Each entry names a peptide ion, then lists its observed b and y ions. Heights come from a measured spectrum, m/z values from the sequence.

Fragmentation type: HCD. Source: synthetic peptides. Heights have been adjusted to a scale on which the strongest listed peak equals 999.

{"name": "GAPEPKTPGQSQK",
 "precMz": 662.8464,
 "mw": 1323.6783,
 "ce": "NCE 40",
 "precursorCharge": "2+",
 "peaks": [[147.113, 256, "y1"], [226.119, 235, "b3"], [275.171, 121, "y2"], [362.203, 178, "y3"], [485.769, 446, "y9^2"], [598.817, 158, "y11^2"], [644.336, 999, "y6"], [745.384, 465, "y7"], [970.532, 764, "y9"]]}

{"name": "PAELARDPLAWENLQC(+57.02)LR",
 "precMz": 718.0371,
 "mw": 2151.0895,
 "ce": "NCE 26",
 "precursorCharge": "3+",
 "peaks": [[169.097, 235, "b2"], [175.119, 196, "y1"], [288.203, 112, "y2"], [298.140, 262, "b3"], [345.192, 33, "y5^2"], [377.198, 217, "b7^2"], [402.213, 45, "y6^2"], [411.224, 110, "b4"], [425.725, 83, "b8^2"], [448.234, 339, "y3"], [466.735, 42, "y7^2"], [482.261, 438, "b5"], [482.267, 438, "b9^2"], [517.785, 673, "b10^2"], [559.774, 303, "y8^2"], [576.292, 688, "y4"], [595.293, 48, "y9^2"], [610.825, 349, "b11^2"], [638.362, 91, "b6"], [675.346, 576, "b12^2"], [689.376, 348, "y5"], [700.361, 166, "y11^2"], [732.367, 379, "b13^2"], [753.389, 211, "b7"], [788.910, 245, "b14^2"], [803.419, 999, "y6"], [835.925, 42, "y13^2"], [850.442, 45, "b8"], [852.939, 41, "b15^2"], [871.444, 241, "y14^2"], [927.986, 317, "y15^2"], [932.462, 786, "y7"], [963.526, 417, "b9"], [989.496, 34, "b17^2"], [992.507, 689, "y16^2"], [1028.026, 480, "y17^2"], [1034.563, 988, "b10"], [1118.541, 365, "y8"], [1189.578, 197, "y9"], [1220.642, 169, "b11"], [1349.685, 44, "b12"], [1399.715, 84, "y11"]]}

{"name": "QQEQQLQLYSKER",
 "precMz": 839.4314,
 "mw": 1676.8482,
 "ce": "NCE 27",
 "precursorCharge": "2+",
 "peaks": [[175.119, 339, "y1"], [257.124, 419, "b2"], [304.162, 217, "y2"], [386.167, 332, "b3"], [432.257, 165, "y3"], [514.226, 182, "b4"], [519.289, 701, "y4"], [582.822, 33, "y9^2"], [642.284, 99, "b5"], [646.852, 223, "y10^2"], [682.352, 725, "y5"], [711.373, 495, "y11^2"], [755.368, 174, "b6"], [795.436, 700, "y6"], [883.427, 120, "b7"], [923.495, 999, "y7"], [996.511, 82, "b8"], [1036.579, 677, "y8"], [1159.574, 79, "b9"], [1164.637, 453, "y9"], [1292.696, 353, "y10"], [1421.738, 410, "y11"]]}

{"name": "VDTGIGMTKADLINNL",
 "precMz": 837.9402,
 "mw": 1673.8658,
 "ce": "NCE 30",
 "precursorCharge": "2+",
 "peaks": [[132.102, 163, "y1"], [215.103, 897, "b2"], [246.145, 807, "y2"], [316.150, 370, "b3"], [360.188, 794, "y3"], [373.172, 999, "b4"], [473.272, 84, "y4"], [486.256, 592, "b5"], [543.277, 244, "b6"], [545.266, 76, "b11^2"], [601.808, 96, "b12^2"], [674.318, 235, "b7"], [772.420, 98, "y7"], [775.365, 177, "b8"], [900.515, 157, "y8"], [903.460, 122, "b9"], [974.498, 178, "b10"], [1001.563, 314, "y9"], [1089.525, 529, "b11"], [1132.603, 124, "y10"], [1189.625, 744, "y11"], [1202.609, 736, "b12"], [1302.709, 69, "y12"], [1315.693, 323, "b13"], [1359.730, 79, "y13"], [1429.736, 216, "b14"]]}

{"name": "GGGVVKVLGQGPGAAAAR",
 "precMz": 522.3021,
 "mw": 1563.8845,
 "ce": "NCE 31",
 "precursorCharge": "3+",
 "peaks": [[115.050, 40, "b2"], [172.072, 81, "b3"], [175.119, 115, "y1"], [246.156, 53, "y2"], [271.140, 267, "b4"], [307.174, 956, "y7^2"], [317.193, 193, "y3"], [335.685, 185, "y8^2"], [370.208, 124, "b5"], [388.230, 533, "y4"], [448.272, 6, "b10^2"], [459.267, 352, "y5"], [476.782, 28, "b11^2"], [498.303, 39, "b6"], [516.289, 999, "y6"], [525.309, 26, "b12^2"], [589.338, 28, "b14^2"], [597.372, 175, "b7"], [598.349, 146, "y13^2"], [613.342, 857, "y7"], [647.883, 185, "y14^2"], [670.363, 660, "y8"], [697.417, 20, "y15^2"], [710.456, 191, "b8"], [725.928, 21, "y16^2"], [767.477, 132, "b9"], [798.422, 32, "y9"], [855.443, 137, "y10"], [895.536, 80, "b10"], [952.557, 121, "b11"], [968.527, 80, "y11"], [1067.596, 58, "y12"]]}

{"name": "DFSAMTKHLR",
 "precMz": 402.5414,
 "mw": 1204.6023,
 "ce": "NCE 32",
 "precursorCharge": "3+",
 "peaks": [[175.119, 426, "y1"], [213.135, 116, "y3^2"], [263.103, 153, "b2"], [277.182, 74, "y4^2"], [288.203, 287, "y2"], [327.706, 305, "y5^2"], [350.135, 19, "b3"], [393.226, 565, "y6^2"], [425.262, 999, "y3"], [428.745, 420, "y7^2"], [472.261, 838, "y8^2"], [545.795, 39, "y9^2"], [553.357, 540, "y4"], [654.405, 955, "y5"], [785.445, 436, "y6"], [856.482, 45, "y7"], [943.514, 8, "y8"]]}

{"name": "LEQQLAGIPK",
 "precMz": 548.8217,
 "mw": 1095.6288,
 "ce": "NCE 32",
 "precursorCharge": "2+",
 "peaks": [[147.113, 77, "y1"], [243.134, 323, "b2"], [244.166, 999, "y2"], [299.700, 11, "y6^2"], [357.250, 47, "y3"], [363.729, 7, "y7^2"], [371.193, 78, "b3"], [414.271, 178, "y4"], [427.758, 40, "y8^2"], [485.308, 255, "y5"], [492.280, 15, "y9^2"], [499.251, 55, "b4"], [598.392, 205, "y6"], [612.335, 49, "b5"], [683.372, 7, "b6"], [726.451, 183, "y7"], [740.394, 53, "b7"], [853.478, 21, "b8"], [854.509, 267, "y8"], [983.552, 82, "y9"]]}

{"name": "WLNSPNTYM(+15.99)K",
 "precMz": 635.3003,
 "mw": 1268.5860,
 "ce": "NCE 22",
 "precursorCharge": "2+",
 "peaks": [[147.113, 178, "y1"], [294.148, 54, "y2"], [300.171, 593, "b2"], [385.181, 17, "y6^2"], [414.214, 197, "b3"], [457.212, 106, "y3"], [485.719, 50, "y8^2"], [501.246, 135, "b4"], [542.261, 44, "y9^2"], [558.259, 22, "y4"], [672.302, 18, "y5"], [712.341, 10, "b6"], [769.355, 351, "y6"], [813.389, 11, "b7"], [856.387, 290, "y7"], [970.430, 999, "y8"], [976.452, 14, "b8"], [1083.514, 109, "y9"], [1123.488, 45, "b9"]]}

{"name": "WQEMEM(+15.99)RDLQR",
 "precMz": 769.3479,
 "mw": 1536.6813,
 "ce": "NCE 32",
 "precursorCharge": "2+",
 "peaks": [[175.119, 552, "y1"], [303.178, 58, "y2"], [315.145, 203, "b2"], [416.262, 999, "y3"], [417.716, 81, "y6^2"], [444.188, 98, "b3"], [531.289, 158, "y4"], [547.758, 195, "y8^2"], [1122.434, 159, "b8"]]}

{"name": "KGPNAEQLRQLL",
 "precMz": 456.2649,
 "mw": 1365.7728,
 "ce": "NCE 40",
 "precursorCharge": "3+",
 "peaks": [[132.102, 849, "y1"], [186.124, 103, "b2"], [199.113, 17, "b4^2"], [245.186, 126, "y2"], [283.176, 47, "b3"], [299.153, 14, "b6^2"], [373.245, 13, "y3"], [397.219, 218, "b4"], [468.257, 473, "b5"], [497.775, 999, "b9^2"], [529.346, 424, "y4"], [561.804, 496, "b10^2"], [597.299, 244, "b6"], [618.346, 54, "b11^2"], [642.430, 471, "y5"], [725.358, 102, "b7"], [770.488, 320, "y6"], [838.442, 84, "b8"], [899.531, 28, "y7"]]}